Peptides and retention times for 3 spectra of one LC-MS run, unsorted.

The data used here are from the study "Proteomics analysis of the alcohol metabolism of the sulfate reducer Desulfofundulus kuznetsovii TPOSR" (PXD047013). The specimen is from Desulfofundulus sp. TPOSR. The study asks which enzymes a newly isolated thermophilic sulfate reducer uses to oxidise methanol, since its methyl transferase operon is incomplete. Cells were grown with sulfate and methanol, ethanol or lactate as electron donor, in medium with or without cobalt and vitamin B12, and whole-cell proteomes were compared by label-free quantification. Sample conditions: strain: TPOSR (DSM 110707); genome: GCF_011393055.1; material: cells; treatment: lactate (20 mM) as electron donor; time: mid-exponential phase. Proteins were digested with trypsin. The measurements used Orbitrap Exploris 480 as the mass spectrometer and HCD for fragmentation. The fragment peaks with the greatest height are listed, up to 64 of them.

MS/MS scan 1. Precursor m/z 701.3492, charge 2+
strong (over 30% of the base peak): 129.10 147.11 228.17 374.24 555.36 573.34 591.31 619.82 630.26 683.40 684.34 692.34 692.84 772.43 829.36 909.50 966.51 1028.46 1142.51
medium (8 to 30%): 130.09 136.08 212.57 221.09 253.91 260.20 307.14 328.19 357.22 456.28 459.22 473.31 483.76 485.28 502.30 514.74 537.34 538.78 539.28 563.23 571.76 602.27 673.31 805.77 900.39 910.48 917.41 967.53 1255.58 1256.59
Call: YGSQGHAQAQNLK
Posterior probability: 0.99
Other possibilities: nothing close
Peaks accounted for:
y1-H2O: 129.10
y1-NH3: 130.09
Y immonium: 136.08
y1: 147.11
b2: 221.09
y2: 260.20
y3-NH3: 357.22
y3: 374.24
y9^2+: 483.76
y4-NH3: 485.28
y4: 502.30
b10^2+: 514.74
y10-NH3^2+: 539.28
b11-NH3^2+: 563.23
b11^2+: 571.76
y5: 573.34
y11^2+: 591.31
a6: 602.27
y12^2+: 619.82
b6: 630.26
precursor-H2O^2+: 692.34
precursor-NH3^2+: 692.84
y7: 772.43
b8: 829.36
b9: 900.39
y8: 909.50
y9: 966.51
b10: 1028.46
b11: 1142.51
b12: 1255.58
b12 isotope: 1256.59
Retention time: 8.3 min

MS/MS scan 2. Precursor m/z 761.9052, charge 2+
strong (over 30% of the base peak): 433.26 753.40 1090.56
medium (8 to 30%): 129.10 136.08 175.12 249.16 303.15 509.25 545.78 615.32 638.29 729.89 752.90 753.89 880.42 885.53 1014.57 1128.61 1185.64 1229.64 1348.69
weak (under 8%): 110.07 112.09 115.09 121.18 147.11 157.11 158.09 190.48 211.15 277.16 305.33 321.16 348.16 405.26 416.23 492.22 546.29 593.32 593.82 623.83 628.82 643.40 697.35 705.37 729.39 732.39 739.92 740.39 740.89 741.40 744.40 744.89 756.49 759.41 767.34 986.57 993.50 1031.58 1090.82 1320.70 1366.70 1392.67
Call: IYRPILEENGYR
Posterior probability: 0.99
Other possibilities: nothing close
Peaks accounted for:
R-NH3 immonium: 112.09
Y immonium: 136.08
y1-H2O: 157.11
y1-NH3: 158.09
y1: 175.12
internal PI: 211.15
a2: 249.16
b2: 277.16
y2-NH3: 321.16
a3: 405.26
b3-NH3: 416.23
b3: 433.26
y4-NH3: 492.22
y4: 509.25
y9^2+: 545.78
b10^2+: 593.32
b10^2+ isotope: 593.82
y10-NH3^2+: 615.32
y10^2+: 623.83
y5: 638.29
b5: 643.40
y11^2+: 705.37
precursor-H2O^2+: 752.90
precursor-NH3^2+: 753.40
b6: 756.49
y6: 767.34
y7: 880.42
b7: 885.53
a8: 986.57
y8: 993.50
b8: 1014.57
y9: 1090.56
b9: 1128.61
b10: 1185.64
y10-NH3: 1229.64
a11: 1320.70
b11: 1348.69
Retention time: 21.3 min

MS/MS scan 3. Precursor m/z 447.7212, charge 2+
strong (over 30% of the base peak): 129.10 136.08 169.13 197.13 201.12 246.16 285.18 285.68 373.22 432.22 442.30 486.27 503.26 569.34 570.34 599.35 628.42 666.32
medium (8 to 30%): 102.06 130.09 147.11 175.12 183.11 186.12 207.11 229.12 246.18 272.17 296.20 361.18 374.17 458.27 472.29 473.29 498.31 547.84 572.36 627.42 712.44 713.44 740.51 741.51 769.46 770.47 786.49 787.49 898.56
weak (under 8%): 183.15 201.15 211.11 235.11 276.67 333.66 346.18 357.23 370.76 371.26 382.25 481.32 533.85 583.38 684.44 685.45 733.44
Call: EVYAADAR
Posterior probability: 0.99
Other possibilities: nothing close
Peaks accounted for:
a1: 102.06
Y immonium: 136.08
y1: 175.12
a2: 201.12
b2-H2O: 211.11
b2: 229.12
y2: 246.16
y6^2+: 333.66
y3: 361.18
b3-H2O: 374.17
y4: 432.22
y5: 503.26
y6: 666.32
Retention time: 18.3 min